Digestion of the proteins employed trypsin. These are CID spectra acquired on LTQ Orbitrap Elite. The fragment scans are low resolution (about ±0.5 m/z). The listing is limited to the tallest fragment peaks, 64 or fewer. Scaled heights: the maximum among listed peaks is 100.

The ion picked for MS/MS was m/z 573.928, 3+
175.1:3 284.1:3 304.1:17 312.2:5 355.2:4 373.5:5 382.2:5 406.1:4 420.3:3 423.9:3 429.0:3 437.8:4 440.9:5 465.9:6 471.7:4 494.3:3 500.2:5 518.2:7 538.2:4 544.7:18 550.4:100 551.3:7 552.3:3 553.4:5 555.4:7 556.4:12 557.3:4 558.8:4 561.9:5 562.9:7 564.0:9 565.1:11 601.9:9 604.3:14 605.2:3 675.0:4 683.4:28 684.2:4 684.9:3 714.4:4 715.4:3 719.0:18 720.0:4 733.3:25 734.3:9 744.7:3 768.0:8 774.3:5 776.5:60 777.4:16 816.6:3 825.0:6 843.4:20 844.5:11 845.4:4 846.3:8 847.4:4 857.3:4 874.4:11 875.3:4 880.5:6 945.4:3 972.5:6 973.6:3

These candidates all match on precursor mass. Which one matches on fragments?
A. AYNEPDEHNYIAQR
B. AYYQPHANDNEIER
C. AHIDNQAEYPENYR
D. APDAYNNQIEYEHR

Option D. How many b and y ions does each candidate match? 2 for A, 4 for B, 3 for C and 17 for D.

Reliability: firm
Identified fragments:
- 550.4: y13 3+
- 776.5: y12 2+
- 683.4: y10 2+
- 733.3: y5
- 544.7: y8 2+
- 719.0: y11 2+
- 604.3: y4
- 874.4: b8
- 601.9: y9 2+
- 734.3: y5 13C
- 846.3: y6
- 518.2: b5
- 312.2: y2
- 500.2: b5-H2O
- 355.2: b4
- 847.4: y6 13C
- 875.3: b8 13C
- 857.3: b8-NH3
- 284.1: b3
- 175.1: y1
- 605.2: y4 13C